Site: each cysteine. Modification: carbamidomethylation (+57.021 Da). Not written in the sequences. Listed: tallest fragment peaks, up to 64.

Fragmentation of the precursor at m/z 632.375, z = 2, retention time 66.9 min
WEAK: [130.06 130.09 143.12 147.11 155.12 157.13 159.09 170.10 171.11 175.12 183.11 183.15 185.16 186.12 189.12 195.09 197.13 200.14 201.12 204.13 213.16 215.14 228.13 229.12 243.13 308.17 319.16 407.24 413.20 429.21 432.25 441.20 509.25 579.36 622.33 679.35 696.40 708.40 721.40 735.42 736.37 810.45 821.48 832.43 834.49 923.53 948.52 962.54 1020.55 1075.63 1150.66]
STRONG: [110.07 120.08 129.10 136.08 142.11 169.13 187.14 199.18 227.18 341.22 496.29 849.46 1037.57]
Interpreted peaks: [(189.12, "y2"), (496.29, "y5"), (696.40, "y7"), (810.45, "y8"), (923.53, "y9"), (1037.57, "y10"), (1150.66, "y11"), (227.18, "b2"), (341.22, "b3"), (962.54, "b9"), (1075.63, "b10"), (171.11, "y2-H2O"), (1020.55, "y10-NH3"), (199.18, "a2"), (308.17, "internal IHG"), (407.24, "internal HGLV"), (429.21, "internal NLNS"), (110.07, "imm. H")]
Top candidate: IINLNSIHGLVA
Chance of being right: 99%
Modified residues: none; Molecular formula: C57H98N16O16; Bonds covered: 8 of 11; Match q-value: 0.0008; Measured neutral mass: 1262.735 Da; Order not shown by the fragments: S6-I7, H8-G9, V11-A12

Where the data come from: enzyme=trypsin. Instrument = Orbitrap Exploris 480; fragmentation = HCD.